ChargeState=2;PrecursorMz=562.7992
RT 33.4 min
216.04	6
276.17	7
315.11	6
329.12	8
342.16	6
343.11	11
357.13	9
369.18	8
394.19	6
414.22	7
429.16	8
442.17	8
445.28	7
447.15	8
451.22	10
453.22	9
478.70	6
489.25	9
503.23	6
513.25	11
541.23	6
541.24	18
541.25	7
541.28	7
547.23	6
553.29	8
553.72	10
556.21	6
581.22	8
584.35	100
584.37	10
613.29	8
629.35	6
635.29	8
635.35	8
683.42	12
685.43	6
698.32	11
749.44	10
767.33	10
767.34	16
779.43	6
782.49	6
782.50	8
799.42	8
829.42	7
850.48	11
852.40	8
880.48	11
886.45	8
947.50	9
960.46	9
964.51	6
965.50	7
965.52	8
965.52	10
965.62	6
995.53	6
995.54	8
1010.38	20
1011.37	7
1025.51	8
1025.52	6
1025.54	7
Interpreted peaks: y6 (584.35); y7 +V (683.42); y8 +V (782.49); y9 +Y[+79.9663] (1025.52); b2 +VY[+79.9663] (343.11); b3 +V (442.17); b4 +V (541.24); a2 (315.11); a4 (513.25); immonium Y(ph) (216.04)
Plausible peptides:
1. VY[+79.9663]VVPVGGVR - 0.90
Matched intensity: 30% | Cleavages seen: 4 of 9 | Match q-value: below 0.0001 | Source protein: Actin maturation protease (ACTMAP, Q5BKX5) | Protein positions: 325-334 | Protein's organism: Homo sapiens | Measured neutral mass: 1123.584 Da | Order not shown by the fragments: P5-R10

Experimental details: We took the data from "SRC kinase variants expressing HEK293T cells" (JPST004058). This sample is of Homo sapiens origin. Experimental condition: strain: HEK293T; material: cell lysate; extract: TiO2 phosphopeptide enrichment. Digestion protease: trypsin.